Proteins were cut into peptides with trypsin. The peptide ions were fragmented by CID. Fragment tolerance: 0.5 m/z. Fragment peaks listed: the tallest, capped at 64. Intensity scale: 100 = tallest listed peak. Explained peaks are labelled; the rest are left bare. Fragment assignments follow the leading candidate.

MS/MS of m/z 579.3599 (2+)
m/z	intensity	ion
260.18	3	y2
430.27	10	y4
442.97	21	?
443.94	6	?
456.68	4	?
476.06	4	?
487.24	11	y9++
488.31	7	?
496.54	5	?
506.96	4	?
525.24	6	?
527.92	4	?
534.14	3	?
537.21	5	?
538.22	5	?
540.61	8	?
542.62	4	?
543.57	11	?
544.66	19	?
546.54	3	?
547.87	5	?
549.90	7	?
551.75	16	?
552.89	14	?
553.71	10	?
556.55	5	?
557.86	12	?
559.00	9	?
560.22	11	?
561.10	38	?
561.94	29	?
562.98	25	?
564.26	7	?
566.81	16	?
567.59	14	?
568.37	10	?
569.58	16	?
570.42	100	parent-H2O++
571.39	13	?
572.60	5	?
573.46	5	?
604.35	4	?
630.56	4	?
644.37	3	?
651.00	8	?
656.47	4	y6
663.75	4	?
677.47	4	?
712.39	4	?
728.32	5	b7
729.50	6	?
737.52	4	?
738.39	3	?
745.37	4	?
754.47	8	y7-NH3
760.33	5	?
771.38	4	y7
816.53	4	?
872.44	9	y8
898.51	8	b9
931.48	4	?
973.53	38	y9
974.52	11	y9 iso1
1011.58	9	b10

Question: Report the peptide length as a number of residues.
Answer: Number of residues: 11.

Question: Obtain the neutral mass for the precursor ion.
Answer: M = (m/z − 1.00728) × 2 = 1156.705 Da.

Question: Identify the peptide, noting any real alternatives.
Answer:
  AITTDILGLIK - near certain

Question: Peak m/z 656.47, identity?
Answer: The peak at m/z 656.47 is the ion y6, which here means the last 6 residues (ILGLIK), charge 1+.

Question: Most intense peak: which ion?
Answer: The peak at m/z 570.42 comes from parent-H2O++, that is, the whole peptide after loss of water.

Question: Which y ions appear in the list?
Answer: y2, y4, y6, y7, y8 and y9.